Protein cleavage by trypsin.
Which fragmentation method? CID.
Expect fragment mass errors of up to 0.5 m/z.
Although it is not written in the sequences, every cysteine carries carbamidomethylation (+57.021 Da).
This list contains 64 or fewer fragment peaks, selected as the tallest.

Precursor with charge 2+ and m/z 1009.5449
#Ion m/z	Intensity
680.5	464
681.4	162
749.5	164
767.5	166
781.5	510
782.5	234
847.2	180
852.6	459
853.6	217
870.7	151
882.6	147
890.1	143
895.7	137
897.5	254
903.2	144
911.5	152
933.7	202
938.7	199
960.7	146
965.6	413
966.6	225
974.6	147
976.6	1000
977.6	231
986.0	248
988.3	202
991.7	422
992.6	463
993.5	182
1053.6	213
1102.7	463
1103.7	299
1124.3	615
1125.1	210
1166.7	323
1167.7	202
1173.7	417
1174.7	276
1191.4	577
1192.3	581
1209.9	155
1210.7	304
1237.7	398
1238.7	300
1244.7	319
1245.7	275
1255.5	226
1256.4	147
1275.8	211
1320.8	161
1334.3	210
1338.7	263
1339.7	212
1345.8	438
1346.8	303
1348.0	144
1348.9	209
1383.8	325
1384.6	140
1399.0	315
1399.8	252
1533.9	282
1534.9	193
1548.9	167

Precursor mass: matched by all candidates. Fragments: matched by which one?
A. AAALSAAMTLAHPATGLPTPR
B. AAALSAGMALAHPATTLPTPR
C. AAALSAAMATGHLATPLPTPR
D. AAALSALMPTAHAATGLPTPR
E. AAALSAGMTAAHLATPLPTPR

Choice E (AAALSAGMTAAHLATPLPTPR). Count the b and y ions that match: 5 for A, 7 for B, 14 for C, 6 for D and 17 for E.

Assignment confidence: 99%
Fragment annotation:
y6: 680.5
y6 13C: 681.4
y15++: 767.5
y7: 781.5
y7 13C: 782.5
y8: 852.6
y8 13C: 853.6
y18++: 903.2
y19++: 938.7
y9: 965.6
y9 13C: 966.6
b12: 1053.6
y10: 1102.7
y10 13C: 1103.7
b13: 1166.7
b13 13C: 1167.7
y11: 1173.7
y11 13C: 1174.7
b14: 1237.7
b14 13C: 1238.7
y12: 1244.7
y12 13C: 1245.7
b15-H2O: 1320.8
b15: 1338.7
b15 13C: 1339.7
y13: 1345.8
y13 13C: 1346.8
y15: 1533.9
y15 13C: 1534.9
b17: 1548.9